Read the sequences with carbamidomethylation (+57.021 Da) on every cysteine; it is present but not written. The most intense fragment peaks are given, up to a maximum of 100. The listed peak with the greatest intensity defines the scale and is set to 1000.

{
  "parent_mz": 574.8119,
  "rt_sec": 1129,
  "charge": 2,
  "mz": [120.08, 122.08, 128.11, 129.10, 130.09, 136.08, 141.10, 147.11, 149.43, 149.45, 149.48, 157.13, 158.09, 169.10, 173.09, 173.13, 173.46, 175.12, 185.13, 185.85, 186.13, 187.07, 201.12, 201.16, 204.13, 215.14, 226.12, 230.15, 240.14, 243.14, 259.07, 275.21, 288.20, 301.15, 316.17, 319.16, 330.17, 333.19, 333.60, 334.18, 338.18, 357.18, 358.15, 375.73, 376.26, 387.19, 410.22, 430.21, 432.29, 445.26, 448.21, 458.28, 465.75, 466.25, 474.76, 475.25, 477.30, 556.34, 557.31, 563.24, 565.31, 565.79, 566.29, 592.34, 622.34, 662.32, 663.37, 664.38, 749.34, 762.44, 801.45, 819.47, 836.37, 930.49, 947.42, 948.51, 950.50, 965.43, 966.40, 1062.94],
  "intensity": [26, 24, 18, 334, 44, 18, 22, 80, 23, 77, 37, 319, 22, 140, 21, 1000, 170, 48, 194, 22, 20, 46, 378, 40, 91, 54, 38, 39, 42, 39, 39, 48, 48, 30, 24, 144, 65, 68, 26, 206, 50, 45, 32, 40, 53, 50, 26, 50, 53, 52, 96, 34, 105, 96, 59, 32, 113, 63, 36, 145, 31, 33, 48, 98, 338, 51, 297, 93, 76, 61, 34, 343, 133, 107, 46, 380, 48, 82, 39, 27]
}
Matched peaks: 129.10 y1-18; 130.09 y1-17; 147.11 y1; 173.13 a2; 187.07 int EG; 201.12 b2; 230.15 int TK; 275.21 y2; 330.17 b3; 357.18 int EGVA; 376.26 y3; 387.19 b4; 465.75 y9-18(2+); 466.25 y9-17(2+); 474.76 y9(2+); 477.30 y4; 592.34 y5; 663.37 y6; 762.44 y7; 801.45 y8-18; 819.47 y8; 930.49 y9-18; 948.51 y9
Sequences that fit:
- SLEGVAN[+0.9840]TTKK: confident, 99%
Molecular formula: C48H85N13O19
Monoisotopic mass: 1147.6085 Da
Bonds covered: 9 of 10
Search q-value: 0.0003
From protein: Alcohol dehydrogenase, iron-dependent (HMPREF0397_0443, D5RB58)
Species: Fusobacterium nucleatum
Observed mass: 1147.609 Da
Order taken from the database: S1-L2

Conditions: Origin (species): Fusobacterium nucleatum subsp. nucleatum ATCC 23726. Proteins alkylated, acetone precipitated and trypsin digested; peptides desalted and analysed by nano LC-MS/MS on an Orbitrap Fusion with PicoView ion source. The sample: strain: ATCC 23726. The protein sample was treated with trypsin for digestion. Mass spectrometer Orbitrap Fusion, fragmentation HCD.